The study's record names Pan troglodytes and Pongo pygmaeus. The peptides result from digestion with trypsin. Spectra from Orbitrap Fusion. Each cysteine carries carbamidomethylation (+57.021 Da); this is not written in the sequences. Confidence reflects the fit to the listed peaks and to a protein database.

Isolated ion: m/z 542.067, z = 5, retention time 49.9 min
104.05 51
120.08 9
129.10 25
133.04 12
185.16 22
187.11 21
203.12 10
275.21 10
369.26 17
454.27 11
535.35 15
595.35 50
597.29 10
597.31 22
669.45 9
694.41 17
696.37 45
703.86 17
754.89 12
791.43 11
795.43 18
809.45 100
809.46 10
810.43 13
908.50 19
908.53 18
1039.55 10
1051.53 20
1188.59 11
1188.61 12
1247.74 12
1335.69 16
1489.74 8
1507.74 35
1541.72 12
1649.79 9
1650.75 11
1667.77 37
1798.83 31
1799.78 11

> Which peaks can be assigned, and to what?
y2	275.21
y4	535.35
y9	1051.53
y10	1188.61
y11	1335.69
y12²⁺	703.86
y13	1507.74
y14	1667.77
y15	1798.83
b3	369.26
b5	595.35
b6	694.41
b7	809.45
b8	908.53
b9	1039.55
y13-H2O	1489.74
y14-H2O	1649.79
y14-NH3	1650.75
b7-H2O	791.43
a2	185.16
Imm-M	104.05
Imm-F	120.08
Imm-C(cam)	133.04

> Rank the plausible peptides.
LVRPEVDVMCTAFHDNEGTFLKK
Posterior probability: 99%

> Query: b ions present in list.
b3, b5, b6, b7, b8 and b9.

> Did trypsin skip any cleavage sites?
1, after K22.